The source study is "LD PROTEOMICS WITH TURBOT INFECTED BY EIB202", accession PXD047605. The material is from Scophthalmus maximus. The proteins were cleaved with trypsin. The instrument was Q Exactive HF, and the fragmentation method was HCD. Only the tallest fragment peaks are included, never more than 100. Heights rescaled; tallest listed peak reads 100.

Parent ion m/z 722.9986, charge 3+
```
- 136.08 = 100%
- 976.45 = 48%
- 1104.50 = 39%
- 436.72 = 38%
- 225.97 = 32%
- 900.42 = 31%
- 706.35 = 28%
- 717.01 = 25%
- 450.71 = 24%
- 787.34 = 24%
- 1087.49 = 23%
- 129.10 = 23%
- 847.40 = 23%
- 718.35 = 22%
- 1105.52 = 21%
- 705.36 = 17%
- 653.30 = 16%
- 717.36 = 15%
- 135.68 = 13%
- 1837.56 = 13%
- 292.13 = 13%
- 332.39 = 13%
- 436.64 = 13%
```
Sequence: HKNEDYLYQEELEEAEK (confidence 90%)
PTMs: none | Calculated monoisotopic mass: 2165.9753 Da | Precursor mass error: -0.6 ppm | Intensity explained: 57% | Bond coverage: 6 of 16
Annotation: 129.10 is y1-H2O+, 136.08 is immonium Y, 292.13 is internal YQ, 450.71 is b7++, 718.35 is y6+, 787.34 is b6+, 847.40 is y7+, 900.42 is b7+, 976.45 is y8+, 1104.50 is y9+